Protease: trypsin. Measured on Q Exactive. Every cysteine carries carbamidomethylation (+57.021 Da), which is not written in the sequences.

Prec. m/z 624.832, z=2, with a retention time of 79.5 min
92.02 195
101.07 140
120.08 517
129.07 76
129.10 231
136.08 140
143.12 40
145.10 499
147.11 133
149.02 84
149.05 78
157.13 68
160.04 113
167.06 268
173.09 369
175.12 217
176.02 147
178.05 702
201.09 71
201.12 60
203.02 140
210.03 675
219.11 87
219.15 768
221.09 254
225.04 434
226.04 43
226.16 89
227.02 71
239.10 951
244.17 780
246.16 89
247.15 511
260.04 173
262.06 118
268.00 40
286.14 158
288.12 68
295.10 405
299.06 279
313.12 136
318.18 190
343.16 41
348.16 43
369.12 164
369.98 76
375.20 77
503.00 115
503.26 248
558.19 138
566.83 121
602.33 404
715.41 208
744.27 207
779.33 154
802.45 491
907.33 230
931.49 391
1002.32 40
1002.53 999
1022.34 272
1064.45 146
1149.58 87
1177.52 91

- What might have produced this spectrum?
  1. VFAESLVQEAR, 0.99

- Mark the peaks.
  101.07 immonium Q | 120.08 immonium F | 175.12 y1 | 219.15 a2 | 246.16 y2 | 247.15 b2 | 288.12 internal-AES | 318.18 b3 | 348.16 internal-FAE | 375.20 y3 | 503.26 y4 | 602.33 y5 | 715.41 y6 | 802.45 y7 | 931.49 y8 | 1002.53 y9

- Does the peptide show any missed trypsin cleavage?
  Count: 0.